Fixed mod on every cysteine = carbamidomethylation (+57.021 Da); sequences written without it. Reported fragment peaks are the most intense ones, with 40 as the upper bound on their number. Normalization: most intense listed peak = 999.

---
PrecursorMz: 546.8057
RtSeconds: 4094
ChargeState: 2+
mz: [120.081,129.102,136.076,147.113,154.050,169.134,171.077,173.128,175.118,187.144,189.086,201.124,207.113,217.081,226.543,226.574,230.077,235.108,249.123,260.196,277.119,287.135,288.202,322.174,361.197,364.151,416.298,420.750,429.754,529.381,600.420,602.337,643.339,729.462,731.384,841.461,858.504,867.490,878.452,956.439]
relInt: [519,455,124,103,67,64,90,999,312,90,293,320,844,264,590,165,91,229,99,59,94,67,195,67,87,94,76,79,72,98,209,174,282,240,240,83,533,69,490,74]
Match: SFEEALKLR 99%
Modified residues: none; Molecular formula: C49H81N13O15; Theoretical neutral mass: 1091.5975 Da; Precursor mass error: -0.6 ppm; Bond coverage: 7 of 8; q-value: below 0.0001; Protein: Urocanate hydratase (hutU, H9UEG2); Observed mass: 1091.597 Da; Order not fixed by the main ion series: S1-F2
Annotated peaks: {"a2": 207.113, "y7": 858.504, "imm F": 120.081, "y1": 175.118, "y6": 729.462, "b2": 235.108, "y5": 600.420, "y2": 288.202, "y4": 529.381, "b3": 364.151, "y7-18^2": 420.750, "y3": 416.298, "y7^2": 429.754}

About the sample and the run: The origin of the sample is Fervidobacterium pennivorans DSM 9078. Sample details: strain: DSM 9078; genome: CP003260. The protease here was trypsin. The experiment used Orbitrap Exploris 480 as its mass spectrometer.